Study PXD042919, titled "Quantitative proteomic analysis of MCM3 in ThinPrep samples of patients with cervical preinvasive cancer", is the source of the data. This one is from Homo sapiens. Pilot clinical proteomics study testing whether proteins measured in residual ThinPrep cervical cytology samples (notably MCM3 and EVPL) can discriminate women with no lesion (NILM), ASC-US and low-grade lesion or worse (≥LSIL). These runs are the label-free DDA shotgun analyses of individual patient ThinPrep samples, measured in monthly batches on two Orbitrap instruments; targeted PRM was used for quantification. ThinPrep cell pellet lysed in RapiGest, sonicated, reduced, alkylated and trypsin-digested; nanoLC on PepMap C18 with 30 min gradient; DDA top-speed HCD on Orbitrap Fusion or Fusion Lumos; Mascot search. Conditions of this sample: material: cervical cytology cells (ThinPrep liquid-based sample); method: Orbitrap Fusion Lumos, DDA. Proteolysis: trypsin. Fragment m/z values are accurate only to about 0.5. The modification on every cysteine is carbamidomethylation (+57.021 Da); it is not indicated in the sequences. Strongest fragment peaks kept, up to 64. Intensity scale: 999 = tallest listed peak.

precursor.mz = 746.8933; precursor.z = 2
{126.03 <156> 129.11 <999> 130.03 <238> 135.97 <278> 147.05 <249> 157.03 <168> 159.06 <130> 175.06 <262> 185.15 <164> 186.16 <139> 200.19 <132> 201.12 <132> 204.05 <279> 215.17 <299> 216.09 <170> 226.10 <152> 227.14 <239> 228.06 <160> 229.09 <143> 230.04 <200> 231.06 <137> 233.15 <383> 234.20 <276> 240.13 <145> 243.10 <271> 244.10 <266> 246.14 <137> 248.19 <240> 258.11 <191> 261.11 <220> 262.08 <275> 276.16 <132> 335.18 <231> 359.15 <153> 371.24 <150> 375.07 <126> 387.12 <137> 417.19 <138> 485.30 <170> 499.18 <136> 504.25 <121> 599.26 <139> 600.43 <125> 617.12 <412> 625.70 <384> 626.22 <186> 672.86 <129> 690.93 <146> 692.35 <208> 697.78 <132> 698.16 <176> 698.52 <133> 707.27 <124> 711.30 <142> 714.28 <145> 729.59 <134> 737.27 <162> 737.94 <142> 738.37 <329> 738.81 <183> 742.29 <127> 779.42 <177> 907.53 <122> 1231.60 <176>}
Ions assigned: 129.11 [y1-18]; 147.05 [y1]; 204.05 [y2]; 215.17 [a2]; 243.10 [b2]; 335.18 [y3]; 371.24 [b3]; 485.30 [b4]; 625.70 [y11^2]; 692.35 [y6]; 714.28 [b6]; 737.94 [precursor-18^2]; 779.42 [y7]; 907.53 [y8]
Peptide call: IEQNTKSPLFMGK, confident
PTMs: none
Theoretical neutral mass: 1491.7755 Da
Intensity explained: 30%
From protein: Alpha-1-antitrypsin (SERPINA1, P01009)
Position in protein: 399-411
Species: Homo sapiens
Neutral mass: 1491.772 Da
Cleavage: one end was not made by the enzyme
Order not shown by the fragments: I1-E2, P8-F10